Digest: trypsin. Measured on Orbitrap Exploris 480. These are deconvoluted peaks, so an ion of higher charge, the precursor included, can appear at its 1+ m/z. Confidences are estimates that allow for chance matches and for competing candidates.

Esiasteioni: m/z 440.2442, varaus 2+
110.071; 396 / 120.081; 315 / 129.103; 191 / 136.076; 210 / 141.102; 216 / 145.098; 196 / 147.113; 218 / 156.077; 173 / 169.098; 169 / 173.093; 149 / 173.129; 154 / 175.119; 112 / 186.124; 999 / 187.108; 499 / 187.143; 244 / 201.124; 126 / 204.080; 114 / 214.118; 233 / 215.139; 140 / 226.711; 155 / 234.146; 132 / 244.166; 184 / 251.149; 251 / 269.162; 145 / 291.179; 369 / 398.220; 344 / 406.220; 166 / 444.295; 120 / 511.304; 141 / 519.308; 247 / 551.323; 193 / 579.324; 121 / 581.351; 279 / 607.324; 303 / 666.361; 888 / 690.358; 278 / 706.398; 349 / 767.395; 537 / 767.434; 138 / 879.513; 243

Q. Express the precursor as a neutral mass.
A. 878.474 Da; that is (m/z − 1.00728) times 2.

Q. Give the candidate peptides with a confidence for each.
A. NVFLHLH, 98%

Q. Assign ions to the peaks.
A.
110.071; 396 [Imm-H] / 120.081; 315 [Imm-F] / 129.103; 191 [?] / 136.076; 210 [?] / 141.102; 216 [?] / 145.098; 196 [?] / 147.113; 218 [?] / 156.077; 173 [y(1)] / 169.098; 169 [?] / 173.093; 149 [?] / 173.129; 154 [?] / 175.119; 112 [?] / 186.124; 999 [a(2)] / 187.108; 499 [?] / 187.143; 244 [?] / 201.124; 126 [?] / 204.080; 114 [?] / 214.118; 233 [b(2)] / 215.139; 140 [?] / 226.711; 155 [?] / 234.146; 132 [?] / 244.166; 184 [?] / 251.149; 251 [y(2)-18] / 269.162; 145 [y(2)] / 291.179; 369 [?] / 398.220; 344 [internal-FLH] / 406.220; 166 [y(3)] / 444.295; 120 [?] / 511.304; 141 [internal-FLHL] / 519.308; 247 [y(4)] / 551.323; 193 [?] / 579.324; 121 [?] / 581.351; 279 [?] / 607.324; 303 [?] / 666.361; 888 [y(5)] / 690.358; 278 [?] / 706.398; 349 [b(6)-18] / 767.395; 537 [?] / 767.434; 138 [?] / 879.513; 243 [?]

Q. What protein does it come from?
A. Iron-sulfur clusters transporter ABCB7, mitochondrial (ABCB7, O75027), residues 228 to 234.

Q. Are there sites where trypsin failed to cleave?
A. None.

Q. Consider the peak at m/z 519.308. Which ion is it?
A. Peak at m/z 519.308, assigned y(4): the last 4 residues (LHLH), charge 1+.

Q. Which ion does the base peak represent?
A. m/z: 186.124 | Ion: a(2) | Description: the first 2 residues (NV), charge 1+, minus CO